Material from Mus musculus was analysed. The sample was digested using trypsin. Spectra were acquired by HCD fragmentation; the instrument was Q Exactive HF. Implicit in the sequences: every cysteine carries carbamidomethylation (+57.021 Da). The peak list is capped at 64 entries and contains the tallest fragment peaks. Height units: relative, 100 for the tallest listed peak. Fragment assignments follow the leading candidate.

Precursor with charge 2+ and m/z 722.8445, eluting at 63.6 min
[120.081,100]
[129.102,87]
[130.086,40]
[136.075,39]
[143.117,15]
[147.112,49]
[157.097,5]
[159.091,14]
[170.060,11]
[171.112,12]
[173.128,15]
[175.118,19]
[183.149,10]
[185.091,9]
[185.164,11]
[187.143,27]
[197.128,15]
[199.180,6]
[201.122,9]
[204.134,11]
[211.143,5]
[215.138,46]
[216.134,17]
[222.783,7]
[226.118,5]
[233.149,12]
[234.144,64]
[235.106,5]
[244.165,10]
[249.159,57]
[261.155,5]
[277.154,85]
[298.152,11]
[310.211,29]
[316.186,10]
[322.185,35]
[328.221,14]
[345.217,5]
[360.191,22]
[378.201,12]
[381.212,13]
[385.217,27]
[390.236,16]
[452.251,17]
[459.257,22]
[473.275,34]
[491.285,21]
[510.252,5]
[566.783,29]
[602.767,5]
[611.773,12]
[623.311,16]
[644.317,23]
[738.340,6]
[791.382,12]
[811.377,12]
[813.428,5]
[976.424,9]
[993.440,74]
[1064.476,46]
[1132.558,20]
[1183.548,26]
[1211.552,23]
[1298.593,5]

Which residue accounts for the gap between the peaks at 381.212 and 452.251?
Peak-to-peak difference 71.039; matches alanine (A), residue mass 71.037.

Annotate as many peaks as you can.
147.11 [y1 +K]; 234.14 [y2 +S]; 381.21 [y3 +F]; 452.25 [y4 +A]; 385.22 [b3 +RLD]; 644.32 [b5 +QM]; 791.38 [b6 +F]; 993.44 [b8 +SD]; 1064.48 [b9 +A]; 1211.55 [b10 +F]; 1298.59 [b11 +S]; 129.10 [y1-H2O]; 130.09 [y1-NH3]; 216.13 [y2-H2O]; 976.42 [b8-NH3]; 1183.55 [a10]; 120.08 [imm(F)]

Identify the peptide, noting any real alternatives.
RLDQMFSDAFSK (prob. 0.99)